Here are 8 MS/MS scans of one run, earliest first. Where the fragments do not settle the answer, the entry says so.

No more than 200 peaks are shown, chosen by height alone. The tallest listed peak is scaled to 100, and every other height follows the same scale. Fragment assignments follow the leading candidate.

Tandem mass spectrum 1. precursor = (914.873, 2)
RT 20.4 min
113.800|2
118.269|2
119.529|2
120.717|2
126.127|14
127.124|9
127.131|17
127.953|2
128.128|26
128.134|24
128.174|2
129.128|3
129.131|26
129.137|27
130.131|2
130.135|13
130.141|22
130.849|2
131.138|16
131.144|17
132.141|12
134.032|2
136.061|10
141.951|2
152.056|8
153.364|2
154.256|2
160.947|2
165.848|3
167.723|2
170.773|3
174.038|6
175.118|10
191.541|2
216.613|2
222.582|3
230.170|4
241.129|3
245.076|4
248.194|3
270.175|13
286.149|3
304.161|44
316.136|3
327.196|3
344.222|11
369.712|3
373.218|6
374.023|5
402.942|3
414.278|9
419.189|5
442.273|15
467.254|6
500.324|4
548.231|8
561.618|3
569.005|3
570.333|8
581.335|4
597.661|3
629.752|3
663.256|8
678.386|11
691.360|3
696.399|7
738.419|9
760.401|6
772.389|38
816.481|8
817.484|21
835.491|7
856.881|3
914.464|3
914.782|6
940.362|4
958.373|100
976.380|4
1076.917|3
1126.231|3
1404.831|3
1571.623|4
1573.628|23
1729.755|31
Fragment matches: y1 +R (175.118) | y2 +E (304.161) | y3 +D (419.189) | y4 +E (548.231) | y5 +D (663.256) | b1 +[TMTpro]-H (442.273) | b2 +Q (570.333) | b4 +SD (772.389) | y2-H2O (286.149) | y8-H3PO4 (958.373) | a1 (414.278) | int ED (245.076) | tag reporter (126.127) | tag reporter (127.124) | tag reporter (127.131) | tag reporter (128.128) | tag reporter (128.134) | tag reporter (129.128) | tag reporter (129.131) | tag reporter (129.137) | tag reporter (130.131) | tag reporter (130.135) | tag reporter (130.141) | tag reporter (131.138) | tag reporter (131.144) | tag reporter (132.141)
Candidate: [TMTpro]-HQSDPS[Phospho]EDEDER selected as M+1
P(correct): 95%
PTMs: a TMTpro tag on the N-terminus and phosphorylation on S6

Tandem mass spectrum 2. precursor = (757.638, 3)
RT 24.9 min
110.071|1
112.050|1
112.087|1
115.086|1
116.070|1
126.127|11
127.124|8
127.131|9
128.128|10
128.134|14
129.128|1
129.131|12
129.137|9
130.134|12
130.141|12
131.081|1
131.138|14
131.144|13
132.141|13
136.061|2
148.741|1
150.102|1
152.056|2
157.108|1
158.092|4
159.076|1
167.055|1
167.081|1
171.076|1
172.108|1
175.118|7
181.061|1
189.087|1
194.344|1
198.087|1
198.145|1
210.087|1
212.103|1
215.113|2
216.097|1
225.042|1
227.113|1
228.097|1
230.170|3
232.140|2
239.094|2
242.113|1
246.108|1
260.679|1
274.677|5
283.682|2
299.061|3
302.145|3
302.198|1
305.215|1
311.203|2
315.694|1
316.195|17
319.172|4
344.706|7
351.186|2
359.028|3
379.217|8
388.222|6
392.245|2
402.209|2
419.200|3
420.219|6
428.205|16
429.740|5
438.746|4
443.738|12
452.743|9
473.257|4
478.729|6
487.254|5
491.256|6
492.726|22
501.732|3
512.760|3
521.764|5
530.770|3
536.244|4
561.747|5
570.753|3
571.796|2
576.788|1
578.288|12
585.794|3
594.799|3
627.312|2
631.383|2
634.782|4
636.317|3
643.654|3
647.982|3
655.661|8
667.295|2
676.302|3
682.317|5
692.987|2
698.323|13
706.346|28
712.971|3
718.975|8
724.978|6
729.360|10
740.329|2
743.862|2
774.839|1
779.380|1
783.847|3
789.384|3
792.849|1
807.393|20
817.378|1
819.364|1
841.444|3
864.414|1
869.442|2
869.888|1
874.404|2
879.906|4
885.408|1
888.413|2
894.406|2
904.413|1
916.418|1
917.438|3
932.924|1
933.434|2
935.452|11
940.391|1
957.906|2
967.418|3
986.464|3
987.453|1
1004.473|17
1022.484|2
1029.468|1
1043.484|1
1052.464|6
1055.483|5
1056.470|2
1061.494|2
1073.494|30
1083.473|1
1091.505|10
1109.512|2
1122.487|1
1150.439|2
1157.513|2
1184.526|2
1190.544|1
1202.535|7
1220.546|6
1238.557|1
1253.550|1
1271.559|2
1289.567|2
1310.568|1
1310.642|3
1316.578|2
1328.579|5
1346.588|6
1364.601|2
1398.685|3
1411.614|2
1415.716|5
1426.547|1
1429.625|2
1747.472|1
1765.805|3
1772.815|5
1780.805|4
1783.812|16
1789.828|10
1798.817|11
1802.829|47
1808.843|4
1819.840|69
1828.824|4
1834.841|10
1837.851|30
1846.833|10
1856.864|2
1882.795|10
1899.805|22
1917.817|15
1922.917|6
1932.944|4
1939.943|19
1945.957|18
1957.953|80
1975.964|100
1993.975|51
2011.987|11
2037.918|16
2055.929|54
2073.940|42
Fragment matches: y1 +R (175.118) | y2 +G (232.140) | y3 +S (319.172) | y4 +T (420.219) | y5 +A (491.256) | y6 +S (578.288) | y8 +GA (706.346) | y9 +T (807.393) | y10 +Q (935.452) | b1 +[TMTpro]-S (392.245) | b2++ +R (274.677) | b3 +T[Phospho] (729.360) | y1-H2O (157.108) | y1-NH3 (158.092) | y2-NH3 (215.113) | y3-NH3 (302.145) | y4-H2O (402.209) | y9-H2O (789.384) | y10-H2O (917.438) | y11-H3PO4 (1004.473) | y12-H3PO4 (1091.505) | y13-H3PO4 (1220.546) | b3-H3PO4 (631.383) | b3-H3PO4++ (316.195) | b4-H3PO4++ (344.706) | b5-H3PO4++ (428.205) | b6-H3PO4++ (492.726) | b7-H3PO4++ (536.244) | prec-H3PO4+++ (724.978) | R-NH3 immonium (112.087) | cleaved tag (305.215) | tag reporter (126.127) | tag reporter (127.124) | tag reporter (127.131) | tag reporter (128.128) | tag reporter (128.134) | tag reporter (129.128) | tag reporter (129.131) | tag reporter (129.137) | tag reporter (130.134) | tag reporter (130.141) | tag reporter (131.138) | tag reporter (131.144) | tag reporter (132.141)
Candidate: [TMTpro]-SRT[Phospho]GS[Phospho]ESS[Phospho]QTGASATSGR
P(correct): 70%
Runners-up: [TMTpro]-S[Phospho]RTGS[Phospho]ESS[Phospho]QTGASATSGR, 25%

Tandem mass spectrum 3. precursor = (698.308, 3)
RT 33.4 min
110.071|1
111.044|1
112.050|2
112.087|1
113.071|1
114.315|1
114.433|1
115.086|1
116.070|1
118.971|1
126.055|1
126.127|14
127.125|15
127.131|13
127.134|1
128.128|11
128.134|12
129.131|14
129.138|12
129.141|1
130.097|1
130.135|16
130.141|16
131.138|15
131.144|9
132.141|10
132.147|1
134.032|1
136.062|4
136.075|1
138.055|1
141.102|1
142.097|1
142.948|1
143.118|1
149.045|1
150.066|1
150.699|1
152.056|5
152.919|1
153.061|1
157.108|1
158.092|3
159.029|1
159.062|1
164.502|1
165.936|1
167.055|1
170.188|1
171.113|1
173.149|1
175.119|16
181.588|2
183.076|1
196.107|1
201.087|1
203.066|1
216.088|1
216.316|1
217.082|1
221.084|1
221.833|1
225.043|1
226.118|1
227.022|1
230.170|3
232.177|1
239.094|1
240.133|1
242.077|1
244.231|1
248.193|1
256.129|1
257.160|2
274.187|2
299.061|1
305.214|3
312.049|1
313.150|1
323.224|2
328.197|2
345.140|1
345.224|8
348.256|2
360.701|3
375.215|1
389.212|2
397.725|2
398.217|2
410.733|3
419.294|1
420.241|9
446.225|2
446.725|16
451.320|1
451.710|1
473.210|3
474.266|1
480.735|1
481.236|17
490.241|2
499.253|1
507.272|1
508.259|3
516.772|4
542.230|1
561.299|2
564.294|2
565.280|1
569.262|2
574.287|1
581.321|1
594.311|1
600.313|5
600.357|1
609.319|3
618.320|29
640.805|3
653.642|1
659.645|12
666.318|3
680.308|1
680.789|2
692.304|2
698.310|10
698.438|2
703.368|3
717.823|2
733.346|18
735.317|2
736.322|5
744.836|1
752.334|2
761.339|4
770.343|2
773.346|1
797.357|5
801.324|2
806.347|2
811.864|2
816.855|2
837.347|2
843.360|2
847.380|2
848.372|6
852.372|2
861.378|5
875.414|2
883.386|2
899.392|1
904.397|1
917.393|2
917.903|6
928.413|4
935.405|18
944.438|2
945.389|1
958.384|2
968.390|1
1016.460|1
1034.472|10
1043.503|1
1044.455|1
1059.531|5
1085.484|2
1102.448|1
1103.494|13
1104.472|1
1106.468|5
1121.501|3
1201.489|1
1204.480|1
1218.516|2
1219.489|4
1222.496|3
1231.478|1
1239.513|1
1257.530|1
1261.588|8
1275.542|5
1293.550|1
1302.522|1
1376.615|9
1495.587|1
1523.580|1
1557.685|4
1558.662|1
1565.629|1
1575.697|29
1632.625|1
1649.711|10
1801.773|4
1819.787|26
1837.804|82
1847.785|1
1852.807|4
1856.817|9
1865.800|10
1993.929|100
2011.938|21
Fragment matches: y1 +R (175.119) | y2 +V (274.187) | y3 +A (345.224) | y4 +E (474.266) | y5 +S (561.299) | y6 +G (618.320) | y7 +N[Deamidated] (733.346) | y8 +D (848.372) | y16++ (837.347) | b1 +[TMTpro]-D (420.241) | b2 +S (507.272) | b3 +G (564.294) | b4++ +R (360.701) | b5++ +G (389.212) | b6++ +D (446.725) | b7++ +S (490.241) | b10++ +VS[Phospho]D (680.789) | y1-H2O (157.108) | y1-NH3 (158.092) | y2-NH3 (257.160) | y3-NH3 (328.197) | y6-H2O (600.313) | y9-H3PO4 (917.393) | y10-H3PO4 (1016.460) | y11-H3PO4 (1103.494) | y12-H3PO4 (1218.516) | y13-H3PO4 (1275.542) | y15-H3PO4++ (744.836) | y16-H3PO4 (1575.697) | b4-NH3 (703.368) | b6-NH3 (875.414) | b7-H2O++ (481.236) | b9-H3PO4++ (574.287) | b12-H3PO4++ (717.823) | b13-H3PO4++ (761.339) | b13-H2O++ (801.324) | b15-H3PO4++ (861.378) | prec-H2O+++ (692.304) | prec+++ (698.310) | int GSEA (345.140) | R-NH3 immonium (112.087) | cleaved tag (305.214) | tag reporter (126.127) | tag reporter (127.125) | tag reporter (127.131) | tag reporter (127.134) | tag reporter (128.128) | tag reporter (128.134) | tag reporter (129.131) | tag reporter (129.138) | tag reporter (129.141) | tag reporter (130.135) | tag reporter (130.141) | tag reporter (131.138) | tag reporter (131.144) | tag reporter (132.141) | tag reporter (132.147)
Candidate: [TMTpro]-DSGRGDSVS[Phospho]DN[Deamidated]GSEAVR
P(correct): 90%
PTMs: a TMTpro tag on the N-terminus, phosphorylation on S9 and deamidation on N11

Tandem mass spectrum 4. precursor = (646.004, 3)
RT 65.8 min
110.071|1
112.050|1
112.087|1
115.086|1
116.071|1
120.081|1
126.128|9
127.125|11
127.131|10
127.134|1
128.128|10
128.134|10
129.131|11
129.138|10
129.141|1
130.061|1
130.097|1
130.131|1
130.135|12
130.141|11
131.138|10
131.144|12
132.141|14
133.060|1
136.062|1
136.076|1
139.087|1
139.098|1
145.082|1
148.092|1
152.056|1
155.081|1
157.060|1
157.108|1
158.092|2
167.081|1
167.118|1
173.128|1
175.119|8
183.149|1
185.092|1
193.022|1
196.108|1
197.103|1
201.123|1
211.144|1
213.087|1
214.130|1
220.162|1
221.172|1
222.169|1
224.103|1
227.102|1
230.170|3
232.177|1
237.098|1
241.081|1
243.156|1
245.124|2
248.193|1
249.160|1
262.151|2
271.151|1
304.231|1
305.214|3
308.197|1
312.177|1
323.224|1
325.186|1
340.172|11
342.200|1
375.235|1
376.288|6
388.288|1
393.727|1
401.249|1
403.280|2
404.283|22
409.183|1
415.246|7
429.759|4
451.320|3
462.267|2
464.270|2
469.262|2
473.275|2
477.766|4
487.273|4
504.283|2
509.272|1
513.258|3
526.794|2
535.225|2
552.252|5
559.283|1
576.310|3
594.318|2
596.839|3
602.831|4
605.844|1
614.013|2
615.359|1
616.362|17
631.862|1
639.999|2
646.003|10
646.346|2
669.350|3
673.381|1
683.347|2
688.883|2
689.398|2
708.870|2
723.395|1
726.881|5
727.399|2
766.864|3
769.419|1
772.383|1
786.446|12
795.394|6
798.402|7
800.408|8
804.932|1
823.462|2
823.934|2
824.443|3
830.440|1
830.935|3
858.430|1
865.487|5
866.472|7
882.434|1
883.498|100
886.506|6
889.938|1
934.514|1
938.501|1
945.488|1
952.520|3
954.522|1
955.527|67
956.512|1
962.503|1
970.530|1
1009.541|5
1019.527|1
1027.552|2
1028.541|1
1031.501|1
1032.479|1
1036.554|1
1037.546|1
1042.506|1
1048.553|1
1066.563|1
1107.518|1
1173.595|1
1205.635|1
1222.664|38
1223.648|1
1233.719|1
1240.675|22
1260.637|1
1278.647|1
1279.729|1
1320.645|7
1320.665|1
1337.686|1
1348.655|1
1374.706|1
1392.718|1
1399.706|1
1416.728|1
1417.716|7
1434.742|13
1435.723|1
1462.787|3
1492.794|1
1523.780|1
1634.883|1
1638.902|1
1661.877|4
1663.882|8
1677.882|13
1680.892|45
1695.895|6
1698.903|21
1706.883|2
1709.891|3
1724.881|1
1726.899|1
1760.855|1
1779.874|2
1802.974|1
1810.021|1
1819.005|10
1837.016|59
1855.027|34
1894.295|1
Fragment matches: y1 +R (175.119) | y2 +S (262.151) | y3 +L (375.235) | y4 +S (462.267) | y5 +N (576.310) | y6 +I (689.398) | y7 +P (786.446) | y7++ (393.727) | y8 +P (883.498) | y10 +GS[Phospho] (1107.518) | y12 +GR (1320.645) | y14++ +PN[Deamidated] (766.864) | b1 +[TMTpro]-V (404.283) | b3 +PN[Deamidated] (616.362) | b4 +G (673.381) | b5++ +R (415.246) | b6 +G (886.506) | y1-H2O (157.108) | y1-NH3 (158.092) | y2-NH3 (245.124) | y5-NH3 (559.283) | y7-NH3 (769.419) | y8-H2O (865.487) | y8-NH3 (866.472) | y9-H3PO4 (952.520) | y9-H2O (1032.479) | y10-H3PO4 (1009.541) | y12-H3PO4 (1222.664) | y13-H3PO4 (1337.686) | y13-H3PO4++ (669.350) | y14-H3PO4 (1434.742) | b7-H3PO4 (955.527) | b8-H3PO4++ (526.794) | b10-H3PO4++ (631.862) | b11-H3PO4++ (688.883) | b12-H2O++ (772.383) | a1 (376.288) | prec-H2O+++ (639.999) | prec+++ (646.003) | int SL-CO (173.128) | int PI-CO (183.149) | int PN[Deamidated]-CO (185.092) | int SL (201.123) | int PI (211.144) | int PN[Deamidated] (213.087) | int GR (214.130) | int GRG (271.151) | int PPI (308.197) | int PIN (325.186) | int PPINS (509.272) | R-NH3 immonium (112.087) | cleaved tag (305.214) | tag reporter (126.128) | tag reporter (127.125) | tag reporter (127.131) | tag reporter (127.134) | tag reporter (128.128) | tag reporter (128.134) | tag reporter (129.131) | tag reporter (129.138) | tag reporter (129.141) | tag reporter (130.131) | tag reporter (130.135) | tag reporter (130.141) | tag reporter (131.138) | tag reporter (131.144) | tag reporter (132.141)
Candidate: [TMTpro]-VPN[Deamidated]GRGS[Phospho]PPINSLSR
P(correct): 90%
PTMs: a TMTpro tag on the N-terminus, deamidation on N3 and phosphorylation on S7

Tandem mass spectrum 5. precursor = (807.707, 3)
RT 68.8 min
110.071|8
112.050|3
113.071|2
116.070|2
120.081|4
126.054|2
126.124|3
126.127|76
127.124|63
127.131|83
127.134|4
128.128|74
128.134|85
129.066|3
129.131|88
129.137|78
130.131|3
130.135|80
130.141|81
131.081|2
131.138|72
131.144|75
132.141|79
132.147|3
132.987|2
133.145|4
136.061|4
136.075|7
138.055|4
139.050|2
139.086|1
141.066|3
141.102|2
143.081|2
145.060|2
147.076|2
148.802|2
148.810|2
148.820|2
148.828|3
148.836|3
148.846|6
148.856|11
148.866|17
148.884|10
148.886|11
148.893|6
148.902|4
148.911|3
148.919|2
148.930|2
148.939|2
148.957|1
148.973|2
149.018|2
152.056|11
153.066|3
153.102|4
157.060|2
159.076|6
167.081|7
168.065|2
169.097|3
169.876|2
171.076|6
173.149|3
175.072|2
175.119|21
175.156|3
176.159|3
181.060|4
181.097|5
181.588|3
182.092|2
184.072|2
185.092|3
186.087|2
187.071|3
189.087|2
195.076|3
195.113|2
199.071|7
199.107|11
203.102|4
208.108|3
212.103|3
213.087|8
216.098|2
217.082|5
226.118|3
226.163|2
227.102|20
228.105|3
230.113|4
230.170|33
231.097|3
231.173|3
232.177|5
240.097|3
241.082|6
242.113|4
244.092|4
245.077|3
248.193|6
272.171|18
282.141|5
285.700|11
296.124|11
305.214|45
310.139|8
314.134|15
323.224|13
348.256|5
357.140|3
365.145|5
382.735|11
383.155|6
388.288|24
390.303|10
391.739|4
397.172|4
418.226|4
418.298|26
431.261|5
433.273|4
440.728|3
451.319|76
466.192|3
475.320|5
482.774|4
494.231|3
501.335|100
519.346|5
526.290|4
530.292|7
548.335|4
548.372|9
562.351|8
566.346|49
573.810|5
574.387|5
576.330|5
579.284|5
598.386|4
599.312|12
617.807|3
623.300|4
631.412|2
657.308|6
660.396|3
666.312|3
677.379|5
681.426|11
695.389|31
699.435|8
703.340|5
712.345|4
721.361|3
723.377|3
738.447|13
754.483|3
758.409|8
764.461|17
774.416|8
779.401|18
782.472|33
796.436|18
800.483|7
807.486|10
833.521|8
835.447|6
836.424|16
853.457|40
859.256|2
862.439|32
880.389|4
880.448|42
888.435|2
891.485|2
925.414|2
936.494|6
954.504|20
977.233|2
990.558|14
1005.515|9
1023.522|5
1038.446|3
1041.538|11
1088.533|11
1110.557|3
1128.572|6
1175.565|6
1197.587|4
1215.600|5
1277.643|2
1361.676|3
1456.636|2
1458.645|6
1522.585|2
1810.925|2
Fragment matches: y1 +K[TMTpro] (451.319) | y1++ (226.163) | y2 +D (566.346) | y3 +E (695.389) | y4 +T (796.436) | y5 +G (853.457) | y6 +T (954.504) | y7 +S (1041.538) | y8 +S (1128.572) | y9 +S (1215.600) | b1 +[TMTpro]-L (418.298) | b2 +T[Phospho] (599.312) | y2-H2O (548.335) | y3-H2O (677.379) | y5-H2O (835.447) | y5-NH3 (836.424) | y5-H2O++ (418.226) | y6-H2O (936.494) | y7-H2O (1023.522) | y8-H2O (1110.557) | y9-H2O (1197.587) | y11-H2O++ (712.345) | b2-H3PO4 (501.335) | b3-H3PO4 (598.386) | b4-H3PO4 (699.435) | b4-H2O (779.401) | b5-H3PO4 (880.448) | a1 (390.303) | int TG-CO (131.081) | int TG-H2O (141.066) | int SS-CO (147.076) | int SS-H2O (157.060) | int TG (159.076) | int ST-H2O (171.076) | int SS (175.072) | int PT-H2O (181.097) | int ST (189.087) | int ES-H2O (199.071) | int PT (199.107) | int TE-CO (203.102) | int TE-H2O (213.087) | int ES (217.082) | int PE (227.102) | int TE (231.097) | int ED (245.077) | int PES-H2O (296.124) | int PES (314.134) | cleaved tag (305.214) | tag reporter (126.124) | tag reporter (126.127) | tag reporter (127.124) | tag reporter (127.131) | tag reporter (127.134) | tag reporter (128.128) | tag reporter (128.134) | tag reporter (129.131) | tag reporter (129.137) | tag reporter (130.131) | tag reporter (130.135) | tag reporter (130.141) | tag reporter (131.138) | tag reporter (131.144) | tag reporter (132.141) | tag reporter (132.147) | tag reporter (133.145) | int PE iso1 (228.105)
Candidate: [TMTpro]-LT[Phospho]PTT[Phospho]PESSSTGTEDK[TMTpro] selected as M+2
P(correct): 60%
Runners-up: [TMTpro]-LT[Phospho]PTTPES[Phospho]SSTGTEDK[TMTpro] selected as M+2, 20%; another sequence or form, 20%

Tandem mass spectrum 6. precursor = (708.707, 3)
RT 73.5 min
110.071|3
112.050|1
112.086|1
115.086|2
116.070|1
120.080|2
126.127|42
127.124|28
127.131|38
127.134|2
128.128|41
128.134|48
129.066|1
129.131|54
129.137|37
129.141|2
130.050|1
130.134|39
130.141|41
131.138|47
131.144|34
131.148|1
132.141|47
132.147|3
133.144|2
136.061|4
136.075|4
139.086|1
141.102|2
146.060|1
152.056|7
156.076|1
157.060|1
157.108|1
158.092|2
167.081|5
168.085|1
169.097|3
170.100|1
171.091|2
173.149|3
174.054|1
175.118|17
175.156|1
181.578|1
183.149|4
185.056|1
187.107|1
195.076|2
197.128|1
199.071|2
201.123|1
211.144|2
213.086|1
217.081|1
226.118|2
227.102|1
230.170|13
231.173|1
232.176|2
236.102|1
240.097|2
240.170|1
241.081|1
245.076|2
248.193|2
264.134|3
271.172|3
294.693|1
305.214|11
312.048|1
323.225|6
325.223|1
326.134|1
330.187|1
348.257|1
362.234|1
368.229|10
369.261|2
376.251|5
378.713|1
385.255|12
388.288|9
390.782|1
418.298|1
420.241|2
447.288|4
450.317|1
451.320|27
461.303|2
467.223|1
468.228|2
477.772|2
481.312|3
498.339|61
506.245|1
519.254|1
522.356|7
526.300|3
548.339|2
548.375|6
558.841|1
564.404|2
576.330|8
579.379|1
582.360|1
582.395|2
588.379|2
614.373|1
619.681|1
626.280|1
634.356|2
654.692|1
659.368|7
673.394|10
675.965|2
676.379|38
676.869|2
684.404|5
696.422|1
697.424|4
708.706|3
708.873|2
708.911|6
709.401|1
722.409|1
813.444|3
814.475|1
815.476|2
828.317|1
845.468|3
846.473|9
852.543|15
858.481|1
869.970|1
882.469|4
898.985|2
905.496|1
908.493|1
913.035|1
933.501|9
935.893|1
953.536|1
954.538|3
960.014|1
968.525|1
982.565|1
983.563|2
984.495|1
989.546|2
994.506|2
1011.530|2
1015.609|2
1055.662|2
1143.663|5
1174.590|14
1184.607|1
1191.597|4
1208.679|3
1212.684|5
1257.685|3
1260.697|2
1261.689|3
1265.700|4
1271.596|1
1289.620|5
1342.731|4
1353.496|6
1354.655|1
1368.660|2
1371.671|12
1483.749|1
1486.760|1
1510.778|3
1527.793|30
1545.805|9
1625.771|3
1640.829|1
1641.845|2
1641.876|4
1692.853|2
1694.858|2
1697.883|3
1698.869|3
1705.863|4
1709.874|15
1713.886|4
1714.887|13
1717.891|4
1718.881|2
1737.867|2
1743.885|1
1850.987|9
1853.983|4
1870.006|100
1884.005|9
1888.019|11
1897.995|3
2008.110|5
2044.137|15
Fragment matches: y1 +R (175.118) | y3 +PI (385.255) | y4 +L (498.339) | y6 +AD (684.404) | y7 +E (813.444) | b1++ +[TMTpro]-K[TMTpro] (369.261) | b2 +D (852.543) | b3 +Y (1015.609) | b4 +Q (1143.663) | b8 (1625.771) | y1-H2O (157.108) | y1-NH3 (158.092) | y3-NH3 (368.229) | y4-NH3 (481.312) | y8-H3PO4 (882.469) | b5-H3PO4 (1212.684) | b8-H3PO4 (1527.793) | R-NH3 immonium (112.086) | Y immonium (136.075) | cleaved tag (305.214) | tag reporter (126.127) | tag reporter (127.124) | tag reporter (127.131) | tag reporter (127.134) | tag reporter (128.128) | tag reporter (128.134) | tag reporter (129.131) | tag reporter (129.137) | tag reporter (129.141) | tag reporter (130.134) | tag reporter (130.141) | tag reporter (131.138) | tag reporter (131.144) | tag reporter (131.148) | tag reporter (132.141) | tag reporter (132.147) | tag reporter (133.144)
Candidate: [TMTpro]-K[TMTpro]DYQS[Phospho]EADLPIR selected as M+1
P(correct): 99%
PTMs: a TMTpro tag on the N-terminus, a TMTpro tag on K1 and phosphorylation on S5

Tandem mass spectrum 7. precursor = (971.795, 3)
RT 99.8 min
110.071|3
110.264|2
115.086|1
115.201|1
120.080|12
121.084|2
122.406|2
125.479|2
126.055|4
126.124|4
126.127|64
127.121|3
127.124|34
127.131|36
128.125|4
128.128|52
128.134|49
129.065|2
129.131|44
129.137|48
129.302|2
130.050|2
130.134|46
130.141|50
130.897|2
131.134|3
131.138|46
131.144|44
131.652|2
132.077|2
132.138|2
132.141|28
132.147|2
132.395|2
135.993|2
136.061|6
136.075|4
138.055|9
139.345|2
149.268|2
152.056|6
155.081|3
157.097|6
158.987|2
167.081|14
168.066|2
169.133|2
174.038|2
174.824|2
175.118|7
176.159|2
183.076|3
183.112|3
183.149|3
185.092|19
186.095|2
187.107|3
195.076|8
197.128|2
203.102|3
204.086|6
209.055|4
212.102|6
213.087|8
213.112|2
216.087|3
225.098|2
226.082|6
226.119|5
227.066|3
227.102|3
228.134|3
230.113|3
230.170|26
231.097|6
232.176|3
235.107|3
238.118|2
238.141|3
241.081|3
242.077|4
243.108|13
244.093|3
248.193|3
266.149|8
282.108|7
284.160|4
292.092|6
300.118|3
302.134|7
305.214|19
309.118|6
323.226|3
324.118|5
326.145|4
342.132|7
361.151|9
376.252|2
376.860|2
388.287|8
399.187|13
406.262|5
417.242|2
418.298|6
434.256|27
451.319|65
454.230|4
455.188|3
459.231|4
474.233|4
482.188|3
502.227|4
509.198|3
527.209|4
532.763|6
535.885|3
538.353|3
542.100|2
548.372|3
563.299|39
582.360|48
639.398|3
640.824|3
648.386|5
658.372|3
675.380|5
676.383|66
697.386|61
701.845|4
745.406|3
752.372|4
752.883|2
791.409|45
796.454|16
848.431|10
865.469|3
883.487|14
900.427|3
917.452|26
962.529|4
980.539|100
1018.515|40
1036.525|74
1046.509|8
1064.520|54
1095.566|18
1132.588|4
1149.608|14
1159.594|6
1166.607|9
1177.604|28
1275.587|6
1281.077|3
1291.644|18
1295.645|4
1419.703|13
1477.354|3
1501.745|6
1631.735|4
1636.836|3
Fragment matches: y1 +K[TMTpro] (451.319) | y2 +M (582.360) | y3 +D (697.386) | y4 +V (796.454) | y5 +S (883.487) | y6 +P (980.539) | y7 +D (1095.566) | y8 +A (1166.607) | y9 +E (1295.645) | b1 +[TMTpro]-E (434.256) | b2 +E (563.299) | b3 +L (676.383) | b4 +N[Deamidated] (791.409) | b5 +G (848.431) | b8 +S[Phospho]FL (1275.587) | y5-H2O (865.469) | y6-H2O (962.529) | b3-H2O (658.372) | b6-H3PO4 (917.452) | b7-H3PO4 (1064.520) | b8-H3PO4 (1177.604) | b9-H3PO4 (1291.644) | b10-H3PO4 (1419.703) | a1 (406.262) | a3 (648.386) | int PS-CO (157.097) | int PS-H2O (167.081) | int PS (185.092) | int SV (187.107) | int TE-CO (203.102) | int QT-H2O (212.102) | int DP (213.087) | int LN (228.134) | int QT (230.113) | int TE (231.097) | int NQ (243.108) | int PSV-H2O (266.149) | int DPS-H2O (282.108) | int PSV (284.160) | int DPS (300.118) | int TEA (302.134) | int DPSV (399.187) | F immonium (120.080) | cleaved tag (305.214) | tag reporter (126.124) | tag reporter (126.127) | tag reporter (127.121) | tag reporter (127.124) | tag reporter (127.131) | tag reporter (128.125) | tag reporter (128.128) | tag reporter (128.134) | tag reporter (129.131) | tag reporter (129.137) | tag reporter (130.134) | tag reporter (130.141) | tag reporter (131.134) | tag reporter (131.138) | tag reporter (131.144) | tag reporter (132.138) | tag reporter (132.141) | tag reporter (132.147) | F immonium iso1 (121.084) | int PS iso1 (186.095)
Candidate: [TMTpro]-EELN[Deamidated]GS[Phospho]FLNQTEADPSVDMK[TMTpro]
P(correct): 90%
PTMs: a TMTpro tag on the N-terminus, deamidation on N4, phosphorylation on S6 and a TMTpro tag on K20

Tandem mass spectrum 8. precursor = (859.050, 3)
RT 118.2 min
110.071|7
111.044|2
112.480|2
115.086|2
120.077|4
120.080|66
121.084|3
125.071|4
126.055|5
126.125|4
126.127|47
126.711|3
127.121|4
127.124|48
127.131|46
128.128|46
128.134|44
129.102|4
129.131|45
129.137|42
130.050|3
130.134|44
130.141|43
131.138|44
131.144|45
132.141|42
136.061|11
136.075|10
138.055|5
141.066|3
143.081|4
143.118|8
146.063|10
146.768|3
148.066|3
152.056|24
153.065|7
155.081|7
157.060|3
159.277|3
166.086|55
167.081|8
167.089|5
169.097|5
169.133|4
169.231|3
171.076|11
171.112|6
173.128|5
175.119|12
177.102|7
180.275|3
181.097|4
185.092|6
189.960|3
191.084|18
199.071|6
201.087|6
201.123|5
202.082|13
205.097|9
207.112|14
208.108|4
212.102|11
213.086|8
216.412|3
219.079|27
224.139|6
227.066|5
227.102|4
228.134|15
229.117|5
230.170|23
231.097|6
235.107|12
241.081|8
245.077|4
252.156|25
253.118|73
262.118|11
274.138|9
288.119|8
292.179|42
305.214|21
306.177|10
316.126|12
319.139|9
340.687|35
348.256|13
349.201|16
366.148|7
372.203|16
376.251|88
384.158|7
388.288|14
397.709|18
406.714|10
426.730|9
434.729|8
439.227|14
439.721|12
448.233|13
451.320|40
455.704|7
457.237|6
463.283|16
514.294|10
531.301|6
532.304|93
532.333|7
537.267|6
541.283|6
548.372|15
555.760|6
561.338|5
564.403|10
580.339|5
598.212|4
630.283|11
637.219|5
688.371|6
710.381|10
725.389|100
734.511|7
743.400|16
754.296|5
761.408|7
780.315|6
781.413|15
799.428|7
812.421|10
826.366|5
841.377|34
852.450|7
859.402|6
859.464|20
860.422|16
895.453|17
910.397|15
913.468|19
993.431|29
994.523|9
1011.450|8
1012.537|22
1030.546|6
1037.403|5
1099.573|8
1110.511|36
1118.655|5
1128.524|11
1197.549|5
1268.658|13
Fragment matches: y1 +F (166.086) | y2 +S (253.118) | y3 +M (384.158) | b1 +[TMTpro]-A (376.251) | b2 +S (463.283) | b3 +S[Phospho] (630.283) | b5 +PN (841.377) | b8 +STV (1128.524) | y2-H2O (235.107) | y3-H2O (366.148) | b3-H3PO4 (532.304) | b5-H3PO4 (743.400) | b6-H2O (910.397) | b7-H2O (1011.450) | b8-H3PO4 (1030.546) | b8-H2O (1110.511) | b9-H2O (1197.549) | a1 (348.256) | int GGI (228.134) | int GFG (262.118) | int TEG (288.119) | int SNN (316.126) | int GFGG (319.139) | F immonium (120.080) | cleaved tag (305.214) | tag reporter (126.125) | tag reporter (126.127) | tag reporter (127.121) | tag reporter (127.124) | tag reporter (127.131) | tag reporter (128.128) | tag reporter (128.134) | tag reporter (129.131) | tag reporter (129.137) | tag reporter (130.134) | tag reporter (130.141) | tag reporter (131.138) | tag reporter (131.144) | tag reporter (132.141) | F immonium iso1 (121.084) | y1 iso1 (167.089)
Candidate: [TMTpro]-ASS[Phospho]PNSTVSNNSTEGFGGIMSF
P(correct): 90%
PTMs: a TMTpro tag on the N-terminus and phosphorylation on S3

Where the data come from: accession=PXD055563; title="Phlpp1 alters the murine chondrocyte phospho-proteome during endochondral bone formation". The sample analysed here came from Mus musculus. Sample details: material: chondrocytes; extract: phosphopeptide enriched (Fe-NTA); fraction: 08. Proteins were subjected to digestion with trypsin. Instrument of acquisition: Orbitrap Fusion Lumos.